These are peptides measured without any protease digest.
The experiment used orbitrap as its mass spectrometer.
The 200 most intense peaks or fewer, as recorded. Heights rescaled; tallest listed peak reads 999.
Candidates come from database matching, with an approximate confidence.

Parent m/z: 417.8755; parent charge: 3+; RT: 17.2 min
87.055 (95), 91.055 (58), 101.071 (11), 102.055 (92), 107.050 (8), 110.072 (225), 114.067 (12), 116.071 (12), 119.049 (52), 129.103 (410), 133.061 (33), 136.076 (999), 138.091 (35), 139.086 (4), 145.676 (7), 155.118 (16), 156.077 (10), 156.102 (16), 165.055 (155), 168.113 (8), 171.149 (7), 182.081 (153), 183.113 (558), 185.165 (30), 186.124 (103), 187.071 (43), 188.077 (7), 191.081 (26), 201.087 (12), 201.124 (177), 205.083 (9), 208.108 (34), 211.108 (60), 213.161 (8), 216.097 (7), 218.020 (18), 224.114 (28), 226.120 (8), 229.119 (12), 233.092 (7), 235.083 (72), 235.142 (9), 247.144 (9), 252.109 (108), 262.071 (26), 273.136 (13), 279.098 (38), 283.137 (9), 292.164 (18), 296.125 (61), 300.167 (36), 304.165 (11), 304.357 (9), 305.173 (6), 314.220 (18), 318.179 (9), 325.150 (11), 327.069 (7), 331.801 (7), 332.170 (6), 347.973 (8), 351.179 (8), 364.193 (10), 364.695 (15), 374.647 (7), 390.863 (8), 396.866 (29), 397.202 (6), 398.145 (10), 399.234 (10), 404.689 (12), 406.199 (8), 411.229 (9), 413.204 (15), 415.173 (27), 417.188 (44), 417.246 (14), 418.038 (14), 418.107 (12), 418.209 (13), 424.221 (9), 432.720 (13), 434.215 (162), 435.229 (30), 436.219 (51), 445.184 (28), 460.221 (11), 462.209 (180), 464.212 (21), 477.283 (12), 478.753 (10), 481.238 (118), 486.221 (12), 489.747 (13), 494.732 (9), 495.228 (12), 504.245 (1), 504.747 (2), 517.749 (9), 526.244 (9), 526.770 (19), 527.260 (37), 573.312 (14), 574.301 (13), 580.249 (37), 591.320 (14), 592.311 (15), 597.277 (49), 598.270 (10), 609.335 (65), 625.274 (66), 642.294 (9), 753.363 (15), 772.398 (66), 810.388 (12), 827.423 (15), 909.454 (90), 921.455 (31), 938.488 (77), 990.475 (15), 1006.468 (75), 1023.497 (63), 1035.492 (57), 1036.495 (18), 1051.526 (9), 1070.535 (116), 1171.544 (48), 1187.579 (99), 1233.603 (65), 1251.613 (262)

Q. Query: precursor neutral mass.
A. 1250.605 Da; that is (m/z − 1.00728) times 3.

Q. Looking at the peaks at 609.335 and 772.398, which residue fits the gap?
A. The distance between the peaks is 163.063, which fits the residue mass of tyrosine (Y), 163.063.

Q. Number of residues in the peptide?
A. The peptide is 10 residues long.

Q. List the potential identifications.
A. EVNHYKGKNY
Estimated confidence: 0.99
Not ruled out: n/a

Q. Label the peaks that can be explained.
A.
| m/z | ion |
|---|---|
| 87.055 | imm(N) |
| 102.055 | a1 |
| 110.072 | imm(H) |
| 136.076 | imm(Y) |
| 182.081 | y1 |
| 186.124 | int. KG |
| 201.124 | a2 |
| 211.108 | b2-H2O |
| 224.114 | int. NH-CO |
| 229.119 | b2 |
| 252.109 | int. NH |
| 279.098 | y2-NH3 |
| 292.164 | int. YK |
| 296.125 | y2 |
| 300.167 | int. GKN |
| 305.173 | y5^2 |
| 314.220 | int. KGK |
| 325.150 | b3-H2O |
| 351.179 | int. VNH |
| 415.173 | int. NHY |
| 424.221 | y3 |
| 462.209 | b4-H2O |
| 464.212 | y4-NH3 |
| 477.283 | int. YKGK |
| 478.753 | b8^2 |
| 481.238 | y4 |
| 526.770 | b9-H2O^2 |
| 527.260 | b9-NH3^2 |
| 592.311 | y5-NH3 |
| 609.335 | y5 |
| 625.274 | b5-H2O |
| 753.363 | b6-H2O |
| 772.398 | y6 |
| 810.388 | b7-H2O |
| 909.454 | y7 |
| 938.488 | b8-H2O |
| 1006.468 | y8-NH3 |
| 1023.497 | y8 |
| 1070.535 | b9 |
| 1251.613 | precursor |

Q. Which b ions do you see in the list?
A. b2, b8 and b9.

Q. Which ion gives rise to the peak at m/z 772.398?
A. The annotation at m/z 772.398 is y6, which stands for the last 6 residues (YKGKNY), charge 1+.